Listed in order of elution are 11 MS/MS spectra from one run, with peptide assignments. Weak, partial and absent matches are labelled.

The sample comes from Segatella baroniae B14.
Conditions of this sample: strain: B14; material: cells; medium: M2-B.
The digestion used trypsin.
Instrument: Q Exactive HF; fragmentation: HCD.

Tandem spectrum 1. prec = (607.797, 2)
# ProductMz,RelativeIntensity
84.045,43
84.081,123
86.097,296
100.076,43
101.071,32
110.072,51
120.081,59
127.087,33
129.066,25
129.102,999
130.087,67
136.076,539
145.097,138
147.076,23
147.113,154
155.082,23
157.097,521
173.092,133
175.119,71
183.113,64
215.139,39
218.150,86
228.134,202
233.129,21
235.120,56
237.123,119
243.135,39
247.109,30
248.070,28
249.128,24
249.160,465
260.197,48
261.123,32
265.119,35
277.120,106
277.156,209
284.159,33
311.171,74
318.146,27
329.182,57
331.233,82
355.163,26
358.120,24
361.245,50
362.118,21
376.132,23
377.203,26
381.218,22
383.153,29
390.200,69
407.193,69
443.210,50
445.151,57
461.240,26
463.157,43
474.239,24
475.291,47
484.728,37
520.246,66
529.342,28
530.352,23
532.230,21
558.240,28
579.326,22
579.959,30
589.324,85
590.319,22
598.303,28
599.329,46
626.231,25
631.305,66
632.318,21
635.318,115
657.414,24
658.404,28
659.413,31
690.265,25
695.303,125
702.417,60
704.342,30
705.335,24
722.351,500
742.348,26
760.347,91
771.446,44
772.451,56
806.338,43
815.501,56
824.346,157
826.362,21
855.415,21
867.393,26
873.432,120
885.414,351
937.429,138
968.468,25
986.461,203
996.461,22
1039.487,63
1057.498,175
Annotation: K-NH3 immonium 84.08; L/I immonium 86.10; a2 129.10; y1-NH3 130.09; Y immonium 136.08; AT-CO internal 145.10; y1 147.11; AT-H2O internal 155.08; b2 157.10; AT internal 173.09; TI internal 215.14; b3 228.13; TY-CO internal 237.12; TY-H2O internal 247.11; SC(cam) internal 248.07; y2 260.20; TY internal 265.12; b4-H2O 311.17; b4 329.18; y3 361.25; y7^2+ 443.21; b5-H2O 474.24; y4 475.29; y8-H2O^2+ 484.73; y9-H2O^2+ 520.25; y5 635.32; y6-H2O 704.34; y6 722.35; y7 885.41; y8 986.46; y9-H2O 1039.49; y9 1057.50
Ranked matches:
1) GVATYSC(cam)NTIK as its M+1 isotope | 99%
Modifications: carbamidomethylation on C7 | Monoisotopic mass: 1212.5809 Da | Protein's organism: Segatella baroniae | Measured neutral mass: 1213.579 Da (M+1 peak)

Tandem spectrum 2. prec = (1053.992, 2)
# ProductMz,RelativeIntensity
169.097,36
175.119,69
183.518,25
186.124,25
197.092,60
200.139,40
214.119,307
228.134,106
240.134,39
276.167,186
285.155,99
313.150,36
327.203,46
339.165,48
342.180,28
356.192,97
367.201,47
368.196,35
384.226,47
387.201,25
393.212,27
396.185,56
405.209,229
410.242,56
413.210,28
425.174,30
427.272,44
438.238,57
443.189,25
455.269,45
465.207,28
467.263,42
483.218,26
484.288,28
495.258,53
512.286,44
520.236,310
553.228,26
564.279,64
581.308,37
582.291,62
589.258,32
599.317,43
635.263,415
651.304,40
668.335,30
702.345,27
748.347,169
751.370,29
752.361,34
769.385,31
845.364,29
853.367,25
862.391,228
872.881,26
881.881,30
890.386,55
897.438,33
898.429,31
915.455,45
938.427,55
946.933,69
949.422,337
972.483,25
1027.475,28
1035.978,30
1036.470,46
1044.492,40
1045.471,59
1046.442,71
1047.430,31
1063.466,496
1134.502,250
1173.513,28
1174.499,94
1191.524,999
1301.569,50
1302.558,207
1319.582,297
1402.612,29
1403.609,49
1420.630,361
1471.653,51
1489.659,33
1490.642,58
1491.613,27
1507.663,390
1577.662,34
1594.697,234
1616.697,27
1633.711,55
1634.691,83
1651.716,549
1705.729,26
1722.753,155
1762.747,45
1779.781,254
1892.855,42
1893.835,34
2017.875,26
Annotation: y1 175.12; a2 186.12; b2-NH3 197.09; NL-CO internal 200.14; b2 214.12; NL internal 228.13; y2 276.17; NLG internal 285.16; b3 327.20; NLGA internal 356.19; b4-NH3 367.20; b4 384.23; y3-H2O 387.20; y3 405.21; b5-NH3 438.24; a6 484.29; b6-NH3 495.26; b6 512.29; y4 520.24; b7-H2O 581.31; b7-NH3 582.29; b7 599.32; y5 635.26; b8-H2O 668.34; y6 748.35; b9-H2O 769.39; y7-NH3 845.36; y17-NH3^2+ 853.37; y7 862.39; y18-NH3^2+ 881.88; y18^2+ 890.39; b10-H2O 897.44; b10-NH3 898.43; b10 915.46; y19-NH3^2+ 938.43; y19^2+ 946.93; y8 949.42; b11 972.48; precursor-H2O^2+ 1044.49; y9-NH3 1046.44; y9 1063.47; y10 1134.50; y11-H2O 1173.51; y11-NH3 1174.50; y11 1191.52; y12-H2O 1301.57; y12-NH3 1302.56; y12 1319.58; y13-H2O 1402.61; y13-NH3 1403.61; y13 1420.63; y14-H2O 1489.66; y14-NH3 1490.64; y14 1507.66; y15-NH3 1577.66; y15 1594.70; y16-H2O 1633.71; y16-NH3 1634.69; y16 1651.72; y17-NH3 1705.73; y17 1722.75; y18-NH3 1762.75; y18 1779.78; y19 1892.86
Ranked matches:
1) VNLGAGSSTQGANSNIDDETR as its M+1 isotope | 99%
Modifications: none | Monoisotopic mass: 2104.9621 Da | Protein's organism: Segatella baroniae | Measured neutral mass: 2105.969 Da (M+1 peak)

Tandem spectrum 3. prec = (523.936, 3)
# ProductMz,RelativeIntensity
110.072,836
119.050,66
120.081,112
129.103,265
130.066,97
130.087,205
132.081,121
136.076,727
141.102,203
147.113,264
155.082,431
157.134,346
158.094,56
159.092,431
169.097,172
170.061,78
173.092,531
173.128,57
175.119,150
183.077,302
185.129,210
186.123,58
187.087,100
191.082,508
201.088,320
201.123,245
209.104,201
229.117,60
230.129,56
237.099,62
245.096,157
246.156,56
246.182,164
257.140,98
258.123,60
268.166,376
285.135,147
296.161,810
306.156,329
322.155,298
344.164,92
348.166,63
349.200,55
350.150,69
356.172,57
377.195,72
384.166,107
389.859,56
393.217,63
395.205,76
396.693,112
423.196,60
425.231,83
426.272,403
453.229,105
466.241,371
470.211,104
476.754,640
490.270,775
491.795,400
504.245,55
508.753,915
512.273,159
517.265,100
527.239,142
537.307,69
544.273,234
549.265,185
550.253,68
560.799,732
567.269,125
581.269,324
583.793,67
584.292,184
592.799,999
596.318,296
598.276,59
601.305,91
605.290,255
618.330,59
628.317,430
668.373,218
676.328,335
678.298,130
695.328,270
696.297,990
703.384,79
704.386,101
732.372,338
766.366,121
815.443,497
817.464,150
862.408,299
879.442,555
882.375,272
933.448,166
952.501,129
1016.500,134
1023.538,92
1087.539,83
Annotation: H immonium 110.07; F immonium 120.08; y1-H2O 129.10; y1-NH3 130.09; y1 147.11; a2 173.09; b2-H2O 183.08; b2 201.09; y2 246.18; b3-H2O 296.16; PAH internal 306.16; PM(ox)V internal 344.16; AHF internal 356.17; APAH internal 377.20; y3 393.22; y4-CH4SO 426.27; PAHF internal 453.23; y8-CH4SO^2+ 476.75; y4 490.27; y8^2+ 508.75; y9-CH4SO^2+ 512.27; HFNQ internal 527.24; y9^2+ 544.27; y10-CH4SO^2+ 560.80; PAHFN internal 567.27; y10-NH3^2+ 584.29; y10^2+ 592.80; y11-CH4SO^2+ 596.32; y5-NH3 601.31; y5 618.33; y11^2+ 628.32; y6-CH4SO 668.37; PAHFNQ internal 695.33; y6 732.37; y7-CH4SO 815.44; y7-NH3 862.41; y7 879.44; y8-CH4SO 952.50; y8 1016.50; y9-CH4SO 1023.54; y9 1087.54
Ranked matches:
1) EALAPAHFNQPM(ox)VK as its M+1 isotope | 98%
Modifications: oxidation on M12 | Monoisotopic mass: 1567.7817 Da | Protein's organism: Segatella baroniae | Measured neutral mass: 1568.786 Da (M+1 peak)

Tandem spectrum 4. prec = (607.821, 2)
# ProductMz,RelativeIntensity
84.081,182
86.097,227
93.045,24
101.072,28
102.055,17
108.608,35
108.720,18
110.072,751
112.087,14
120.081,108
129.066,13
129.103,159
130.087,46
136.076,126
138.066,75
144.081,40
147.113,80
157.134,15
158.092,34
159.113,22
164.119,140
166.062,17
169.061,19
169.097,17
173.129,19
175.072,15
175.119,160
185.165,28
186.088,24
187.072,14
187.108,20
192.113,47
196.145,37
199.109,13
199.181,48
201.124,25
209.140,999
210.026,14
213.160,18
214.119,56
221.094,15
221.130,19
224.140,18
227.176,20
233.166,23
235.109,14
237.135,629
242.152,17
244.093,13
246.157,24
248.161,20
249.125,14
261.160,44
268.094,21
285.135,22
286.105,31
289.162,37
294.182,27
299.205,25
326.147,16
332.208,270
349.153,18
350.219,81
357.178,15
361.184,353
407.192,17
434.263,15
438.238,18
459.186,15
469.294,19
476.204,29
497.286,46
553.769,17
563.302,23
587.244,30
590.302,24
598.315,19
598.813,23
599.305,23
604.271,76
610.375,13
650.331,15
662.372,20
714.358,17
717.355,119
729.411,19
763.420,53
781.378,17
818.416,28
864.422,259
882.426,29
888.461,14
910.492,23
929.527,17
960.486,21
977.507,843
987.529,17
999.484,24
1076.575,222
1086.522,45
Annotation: L/I immonium 86.10; Q immonium 101.07; E immonium 102.06; H immonium 110.07; R-NH3 immonium 112.09; F immonium 120.08; y1-NH3 158.09; GE-H2O internal 169.06; y1 175.12; VL-CO internal 185.17; GE internal 187.07; a2 209.14; VL internal 213.16; LF-CO internal 233.17; b2 237.14; LQ internal 242.15; QD internal 244.09; LF internal 261.16; b3-H2O 332.21; b3 350.22; LQD internal 357.18; y3 361.18; y4-NH3 459.19; a4 469.29; b4 497.29; y5-NH3 587.24; precursor-H2O^2+ 598.32; precursor-NH3^2+ 598.81; y5 604.27; b5 610.38; y6 717.36; y7 864.42; y8-NH3 960.49; y8 977.51; y9 1076.58
Ranked matches:
1) HVLFLQDGER as its M+1 isotope | 99%
Modifications: none | Monoisotopic mass: 1212.6251 Da | Protein's organism: Segatella baroniae | Measured neutral mass: 1213.627 Da (M+1 peak)

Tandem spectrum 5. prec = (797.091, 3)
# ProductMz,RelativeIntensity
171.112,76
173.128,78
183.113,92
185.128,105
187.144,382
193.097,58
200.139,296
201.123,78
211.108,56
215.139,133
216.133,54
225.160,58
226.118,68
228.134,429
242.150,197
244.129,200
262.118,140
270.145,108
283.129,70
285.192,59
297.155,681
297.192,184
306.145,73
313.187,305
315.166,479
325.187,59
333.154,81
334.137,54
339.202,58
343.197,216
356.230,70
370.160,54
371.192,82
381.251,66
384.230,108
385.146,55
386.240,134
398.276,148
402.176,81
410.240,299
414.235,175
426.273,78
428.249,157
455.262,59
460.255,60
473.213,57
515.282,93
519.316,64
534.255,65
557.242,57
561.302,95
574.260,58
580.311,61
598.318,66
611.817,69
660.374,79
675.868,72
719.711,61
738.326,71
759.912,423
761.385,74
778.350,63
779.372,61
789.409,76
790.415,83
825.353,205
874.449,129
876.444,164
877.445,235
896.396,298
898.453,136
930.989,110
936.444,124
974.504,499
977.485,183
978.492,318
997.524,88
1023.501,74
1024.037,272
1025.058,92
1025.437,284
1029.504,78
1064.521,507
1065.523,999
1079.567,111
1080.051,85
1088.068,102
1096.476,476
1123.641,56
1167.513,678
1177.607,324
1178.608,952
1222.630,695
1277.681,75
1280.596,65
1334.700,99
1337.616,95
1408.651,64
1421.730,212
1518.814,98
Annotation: a2 187.14; y4-NH3^2+ 201.12; b2 215.14; QVS-H2O internal 297.16; PAK internal 297.19; QVS internal 315.17; b3-H2O 325.19; b3 343.20; VSLN internal 414.24; LQVS internal 428.25; y5 519.32; y11^2+ 611.82; y12^2+ 675.87; y14^2+ 759.91; y16^2+ 874.45; y8 898.45; y17^2+ 930.99; y18^2+ 974.50; y9 997.52; y19^2+ 1024.04; y20^2+ 1088.07; y11 1222.63; y14 1518.81
Ranked matches:
1) TLQVSLNDPAKPQVSYETTAVK | 99%
Modifications: none | Monoisotopic mass: 2388.2537 Da | Protein's organism: Segatella baroniae | Measured neutral mass: 2388.251 Da

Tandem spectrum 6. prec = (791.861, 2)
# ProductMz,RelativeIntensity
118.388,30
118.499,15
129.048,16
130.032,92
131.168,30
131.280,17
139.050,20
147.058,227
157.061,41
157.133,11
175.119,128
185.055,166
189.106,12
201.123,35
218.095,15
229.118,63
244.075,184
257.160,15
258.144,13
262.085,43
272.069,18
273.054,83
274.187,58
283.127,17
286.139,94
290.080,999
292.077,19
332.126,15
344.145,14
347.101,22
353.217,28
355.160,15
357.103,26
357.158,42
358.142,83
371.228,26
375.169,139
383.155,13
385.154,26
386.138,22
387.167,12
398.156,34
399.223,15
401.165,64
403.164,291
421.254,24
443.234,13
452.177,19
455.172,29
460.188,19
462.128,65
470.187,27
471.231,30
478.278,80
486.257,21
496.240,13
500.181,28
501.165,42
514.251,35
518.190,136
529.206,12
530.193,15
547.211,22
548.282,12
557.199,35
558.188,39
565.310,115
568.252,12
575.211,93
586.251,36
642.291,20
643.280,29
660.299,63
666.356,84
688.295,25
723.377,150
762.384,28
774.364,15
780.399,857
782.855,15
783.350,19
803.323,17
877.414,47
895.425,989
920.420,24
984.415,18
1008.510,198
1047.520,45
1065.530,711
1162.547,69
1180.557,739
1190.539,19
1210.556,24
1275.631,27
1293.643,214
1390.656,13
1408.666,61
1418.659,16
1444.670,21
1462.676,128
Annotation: a1 147.06; y1 175.12; DI-CO internal 201.12; DI internal 229.12; y2-NH3 257.16; a2 262.09; b2-H2O 272.07; y2 274.19; IDG internal 286.14; b2 290.08; DID internal 344.15; a3 375.17; b3-H2O 385.15; IDGL internal 399.22; DIDG internal 401.17; b3 403.16; y3 421.25; y4 478.28; y10-NH3^2+ 496.24; b4-H2O 500.18; b4 518.19; y5-NH3 548.28; b5-H2O 557.20; y5 565.31; b5 575.21; a6 660.30; y6 666.36; b6 688.30; y7 723.38; y8-H2O 762.38; y8 780.40; precursor-H2O^2+ 782.86; precursor-NH3^2+ 783.35; b7 803.32; y9-H2O 877.41; y9 895.43; y10 1008.51; y11-H2O 1047.52; y11 1065.53; y12-H2O 1162.55; y12 1180.56; y13-H2O 1275.63; y13 1293.64; y14-H2O 1390.66; y14 1408.67
Ranked matches:
1) C(pam)DIDGLDGGTSGFVR | 90%
Modifications: propionamide on C1 | Monoisotopic mass: 1581.7093 Da | Protein's organism: Segatella baroniae | Measured neutral mass: 1581.707 Da

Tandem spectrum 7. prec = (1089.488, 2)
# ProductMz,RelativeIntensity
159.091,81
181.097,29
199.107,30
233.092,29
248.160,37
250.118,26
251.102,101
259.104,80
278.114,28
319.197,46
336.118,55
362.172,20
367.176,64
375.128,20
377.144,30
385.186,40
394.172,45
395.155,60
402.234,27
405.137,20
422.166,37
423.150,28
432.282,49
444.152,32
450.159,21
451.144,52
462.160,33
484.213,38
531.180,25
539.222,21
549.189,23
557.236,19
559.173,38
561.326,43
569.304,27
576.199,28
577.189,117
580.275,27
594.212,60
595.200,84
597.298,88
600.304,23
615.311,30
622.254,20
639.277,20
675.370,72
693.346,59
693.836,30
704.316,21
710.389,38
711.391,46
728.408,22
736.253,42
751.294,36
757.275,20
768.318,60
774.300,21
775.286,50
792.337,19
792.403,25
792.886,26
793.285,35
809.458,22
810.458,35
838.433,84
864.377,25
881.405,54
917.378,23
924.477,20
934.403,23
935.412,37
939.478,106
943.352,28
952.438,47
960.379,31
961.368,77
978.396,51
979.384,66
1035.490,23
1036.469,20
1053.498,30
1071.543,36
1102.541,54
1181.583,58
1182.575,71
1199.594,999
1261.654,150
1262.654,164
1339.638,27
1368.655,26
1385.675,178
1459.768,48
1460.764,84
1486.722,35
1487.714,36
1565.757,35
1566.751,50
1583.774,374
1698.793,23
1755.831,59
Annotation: W immonium 159.09; PT-H2O internal 181.10; PT internal 199.11; y2 248.16; NY-CO internal 250.12; b3 259.10; NY internal 278.11; y3 319.20; YGD internal 336.12; PYT internal 362.17; PTW-H2O internal 367.18; PTW internal 385.19; a4 394.17; b4-NH3 405.14; b4 422.17; y4 432.28; NYGD internal 450.16; b5-NH3 462.16; y5 561.33; b6-H2O 576.20; b6-NH3 577.19; b6 594.21; y10^2+ 600.30; PYTYN internal 639.28; y6 675.37; y11^2+ 693.35; PYTYNE internal 768.32; b8-H2O 774.30; b8-NH3 775.29; y7 838.43; y8 939.48; b9-H2O 960.38; b9-NH3 961.37; b9 978.40; y18-H2O^2+ 1036.47; y9 1102.54; y10-H2O 1181.58; y10-NH3 1182.58; y10 1199.59; y11-NH3 1368.66; y11 1385.68; y12 1486.72; y12 isotope 1487.71; y13-H2O 1565.76; y13-NH3 1566.75; y13 1583.77; y14 1698.79; y15 1755.83
Ranked matches:
1) SGNYGDPTWPYTYNELATK as its M+1 isotope | 75%
2) SGN(deam)YGDPTWPYTYNELATK | 10%
Protein's organism: Segatella baroniae | Measured neutral mass: 2176.961 Da (M+1 peak)

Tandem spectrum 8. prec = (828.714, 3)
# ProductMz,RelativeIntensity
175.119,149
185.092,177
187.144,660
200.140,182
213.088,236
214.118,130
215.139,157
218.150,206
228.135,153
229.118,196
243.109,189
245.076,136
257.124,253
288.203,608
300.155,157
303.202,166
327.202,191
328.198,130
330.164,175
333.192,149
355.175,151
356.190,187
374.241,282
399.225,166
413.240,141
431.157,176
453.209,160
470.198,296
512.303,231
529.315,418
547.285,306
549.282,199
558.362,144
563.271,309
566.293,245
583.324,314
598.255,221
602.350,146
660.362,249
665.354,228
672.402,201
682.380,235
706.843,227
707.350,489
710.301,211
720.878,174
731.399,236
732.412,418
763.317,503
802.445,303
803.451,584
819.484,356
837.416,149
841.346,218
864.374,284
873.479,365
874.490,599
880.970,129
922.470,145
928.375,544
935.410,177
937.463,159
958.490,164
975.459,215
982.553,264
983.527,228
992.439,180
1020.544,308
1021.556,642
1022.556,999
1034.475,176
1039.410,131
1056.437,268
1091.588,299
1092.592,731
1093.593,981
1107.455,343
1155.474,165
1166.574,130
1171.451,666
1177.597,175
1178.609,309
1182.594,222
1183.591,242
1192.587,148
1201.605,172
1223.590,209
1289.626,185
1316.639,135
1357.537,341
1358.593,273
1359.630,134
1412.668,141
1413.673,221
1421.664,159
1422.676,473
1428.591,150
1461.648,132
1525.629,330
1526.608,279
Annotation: y2-H2O 200.14; y2 218.15; b3 257.12; VNL internal 327.20; a4 328.20; y3-NH3 330.16; PAW internal 355.18; b4 356.19; b5-NH3 453.21; y5 563.27; b6-NH3 566.29; b6 583.32; b7-NH3 665.35; b7 682.38; y6 710.30; y13^2+ 763.32; y7 841.35; y8-CH4SO 864.37; y8 928.38; b9 958.49; y9-CH4SO 992.44; y9-NH3 1039.41; y9 1056.44; y10-CH4SO 1107.46; y10 1171.45; y11 1357.54; y12 1428.59; y13 1525.63
Ranked matches:
1) AANVNLVFEPAWDQSMM(ox)SEEAK as its M+1 isotope | 95%
Modifications: oxidation on M17 | Monoisotopic mass: 2482.1145 Da | Protein's organism: Segatella baroniae | Measured neutral mass: 2483.120 Da (M+1 peak)

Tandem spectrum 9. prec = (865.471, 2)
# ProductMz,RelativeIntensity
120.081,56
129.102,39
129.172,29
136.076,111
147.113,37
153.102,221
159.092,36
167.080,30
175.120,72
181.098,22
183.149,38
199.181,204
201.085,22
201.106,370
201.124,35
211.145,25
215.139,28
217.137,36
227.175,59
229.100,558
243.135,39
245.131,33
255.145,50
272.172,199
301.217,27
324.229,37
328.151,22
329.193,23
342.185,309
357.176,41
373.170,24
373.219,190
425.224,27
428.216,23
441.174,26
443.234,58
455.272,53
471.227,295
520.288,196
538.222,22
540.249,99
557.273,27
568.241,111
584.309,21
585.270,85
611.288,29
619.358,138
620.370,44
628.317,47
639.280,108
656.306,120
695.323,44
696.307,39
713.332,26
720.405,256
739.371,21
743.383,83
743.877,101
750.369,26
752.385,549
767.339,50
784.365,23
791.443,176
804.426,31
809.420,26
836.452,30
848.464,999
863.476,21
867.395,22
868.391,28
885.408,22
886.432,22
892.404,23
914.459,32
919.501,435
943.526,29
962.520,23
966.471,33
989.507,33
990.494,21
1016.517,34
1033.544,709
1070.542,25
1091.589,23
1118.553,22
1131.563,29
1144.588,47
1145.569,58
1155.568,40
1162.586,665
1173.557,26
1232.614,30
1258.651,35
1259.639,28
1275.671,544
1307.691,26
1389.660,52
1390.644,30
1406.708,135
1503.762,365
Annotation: F immonium 120.08; y1 175.12; IP-CO internal 183.15; a2 199.18; PM-CO internal 201.11; TV internal 201.12; IP internal 211.15; LE-CO internal 215.14; ML-CO internal 217.14; b2 227.18; PM internal 229.10; LE internal 243.14; ML internal 245.13; y2-NH3 255.15; y2 272.17; b3 324.23; IPM internal 342.19; LEN internal 357.18; y3 373.22; LENA internal 428.22; b4 455.27; PMLE internal 471.23; y4 520.29; PMLEN internal 585.27; y5 619.36; PMLENA internal 656.31; y6 720.41; y14-H2O^2+ 743.38; y14-NH3^2+ 743.88; y14^2+ 752.39; y7 791.44; y8 848.46; y9 919.50; y10-NH3 1016.52; y10 1033.54; y11-NH3 1145.57; y11 1162.59; y12-NH3 1258.65; y12 1275.67; y13 1406.71; y14 1503.76
Ranked matches:
1) LIPMLENAGATVFTPR | 99%
Modifications: none | Monoisotopic mass: 1728.9233 Da | Protein's organism: Segatella baroniae | Measured neutral mass: 1728.927 Da

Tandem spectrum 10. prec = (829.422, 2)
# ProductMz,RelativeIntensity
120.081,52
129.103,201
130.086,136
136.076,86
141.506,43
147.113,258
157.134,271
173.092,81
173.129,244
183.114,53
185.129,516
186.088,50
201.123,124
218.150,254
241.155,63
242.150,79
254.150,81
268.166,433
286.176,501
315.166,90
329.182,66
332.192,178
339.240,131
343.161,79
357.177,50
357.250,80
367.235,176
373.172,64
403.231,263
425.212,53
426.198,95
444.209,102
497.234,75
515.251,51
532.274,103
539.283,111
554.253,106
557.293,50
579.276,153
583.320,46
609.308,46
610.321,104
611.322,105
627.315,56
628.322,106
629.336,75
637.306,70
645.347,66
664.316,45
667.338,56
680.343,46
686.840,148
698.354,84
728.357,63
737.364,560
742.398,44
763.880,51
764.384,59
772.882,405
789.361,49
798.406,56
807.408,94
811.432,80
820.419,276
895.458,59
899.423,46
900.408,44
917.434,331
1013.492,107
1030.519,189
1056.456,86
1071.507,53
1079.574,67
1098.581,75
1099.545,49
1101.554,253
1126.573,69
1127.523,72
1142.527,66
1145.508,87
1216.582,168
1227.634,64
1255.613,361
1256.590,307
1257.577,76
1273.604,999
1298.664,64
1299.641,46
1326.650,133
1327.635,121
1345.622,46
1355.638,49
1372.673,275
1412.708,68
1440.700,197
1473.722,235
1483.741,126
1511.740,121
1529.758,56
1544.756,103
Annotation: nothing assigned
Ranked matches: no reliable match
Measured neutral mass: 1656.829 Da

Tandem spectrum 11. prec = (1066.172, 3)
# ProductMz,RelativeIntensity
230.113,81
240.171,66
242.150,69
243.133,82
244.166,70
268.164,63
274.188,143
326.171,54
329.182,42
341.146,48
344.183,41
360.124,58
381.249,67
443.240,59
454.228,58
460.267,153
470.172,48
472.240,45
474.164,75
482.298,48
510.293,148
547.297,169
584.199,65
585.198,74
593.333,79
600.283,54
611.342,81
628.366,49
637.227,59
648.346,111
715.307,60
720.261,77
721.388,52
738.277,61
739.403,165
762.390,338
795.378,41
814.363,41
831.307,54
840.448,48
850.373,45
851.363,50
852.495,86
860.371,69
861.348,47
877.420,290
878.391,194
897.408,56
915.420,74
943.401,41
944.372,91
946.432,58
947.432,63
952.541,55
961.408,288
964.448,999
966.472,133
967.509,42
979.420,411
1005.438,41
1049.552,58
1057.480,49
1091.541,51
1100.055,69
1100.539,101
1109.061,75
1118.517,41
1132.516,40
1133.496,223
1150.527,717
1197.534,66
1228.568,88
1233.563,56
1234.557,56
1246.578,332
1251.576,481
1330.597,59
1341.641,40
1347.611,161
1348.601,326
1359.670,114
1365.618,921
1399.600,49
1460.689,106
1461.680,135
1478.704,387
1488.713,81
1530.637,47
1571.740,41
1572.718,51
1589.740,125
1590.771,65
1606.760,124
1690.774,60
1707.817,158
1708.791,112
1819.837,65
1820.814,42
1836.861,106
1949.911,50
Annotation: TQ internal 230.11; b2 242.15; LE internal 243.13; PGI internal 268.16; y2 274.19; LET-H2O internal 326.17; LNT internal 329.18; LET internal 344.18; PM(ox)D internal 360.12; PGIL internal 381.25; y3-NH3 443.24; y3 460.27; LETQ internal 472.24; PGILE internal 510.29; y4 547.30; b6 600.28; PGILET internal 611.34; y5 648.35; b7 715.31; y6 762.39; y13-NH3^2+ 795.38; b8-NH3 861.35; y7 877.42; b9-CH4SO 915.42; y8-H2O 946.43; y8-H2O isotope 947.43; b9-H2O 961.41; y8 964.45; y16-H2O^2+ 966.47; b9 979.42; y19-H2O^2+ 1100.06; y19-NH3^2+ 1100.54; y19^2+ 1109.06; y9-H2O 1132.52; b11 1133.50; y9 1150.53; b12-H2O 1228.57; y10-H2O 1233.56; y10-NH3 1234.56; b12 1246.58; y10 1251.58; b13-H2O 1341.64; y11-H2O 1347.61; y11-NH3 1348.60; b13 1359.67; y11 1365.62; y12-H2O 1460.69; y12-NH3 1461.68; y12 1478.70; b14 1488.71; b15-H2O 1571.74; b15-NH3 1572.72; b15 1589.74; y13 1606.76; y14-NH3 1690.77; y14 1707.82; y15-NH3 1819.84; y15 1836.86
Ranked matches:
1) LQGGPM(ox)DYTPGILETQLNTWSDNTSWVR as its M+1 isotope | 95%
Modifications: oxidation on M6 | Monoisotopic mass: 3194.4979 Da | Protein's organism: Segatella baroniae | Measured neutral mass: 3195.494 Da (M+1 peak)